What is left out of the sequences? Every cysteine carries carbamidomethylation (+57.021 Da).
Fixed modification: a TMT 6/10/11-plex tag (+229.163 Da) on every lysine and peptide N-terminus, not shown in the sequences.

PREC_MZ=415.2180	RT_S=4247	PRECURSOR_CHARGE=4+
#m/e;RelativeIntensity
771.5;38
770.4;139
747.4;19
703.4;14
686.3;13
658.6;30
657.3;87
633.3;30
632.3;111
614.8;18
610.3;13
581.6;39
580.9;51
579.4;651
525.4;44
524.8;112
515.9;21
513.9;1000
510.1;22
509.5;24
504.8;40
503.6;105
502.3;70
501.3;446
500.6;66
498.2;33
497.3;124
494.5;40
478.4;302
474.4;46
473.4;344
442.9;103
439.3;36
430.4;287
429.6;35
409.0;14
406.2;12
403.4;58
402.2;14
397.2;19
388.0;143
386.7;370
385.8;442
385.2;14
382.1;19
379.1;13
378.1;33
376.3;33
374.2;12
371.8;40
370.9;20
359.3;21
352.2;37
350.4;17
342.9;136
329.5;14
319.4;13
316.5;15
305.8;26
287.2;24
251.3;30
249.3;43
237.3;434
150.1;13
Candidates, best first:
  EAAMAAHHLPLHM, 0.99
Elemental formula: C70[13C]4H117N20[15N]O18S2; Calculated mass: 1656.8431 Da; Backbone bonds with an ion: 9 of 12; Measured neutral mass: 1656.843 Da
Assignments: y2 287.2, y9^3 342.9, b1 359.3, b6^2 388.0, b2 430.4, y7^2 442.9, a3 473.4, y8^2 478.4, y4 497.3, y4 13C 498.2, b3 501.3, b3 13C 502.3, y9^2 513.9, b8^2 524.8, y10^2 579.4, b9^2 581.6, b4 632.3, b4 13C 633.3

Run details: The sample was obtained from Paratrimastix pyriformis. The sample: material: cells; tmt channels: differential centrifugation subcellular fractions (LOPIT). Protein digestion was performed with trypsin. How were the spectra acquired? On Orbitrap Fusion, using CID. Fragment masses are of low resolution, good to about 0.5 m/z.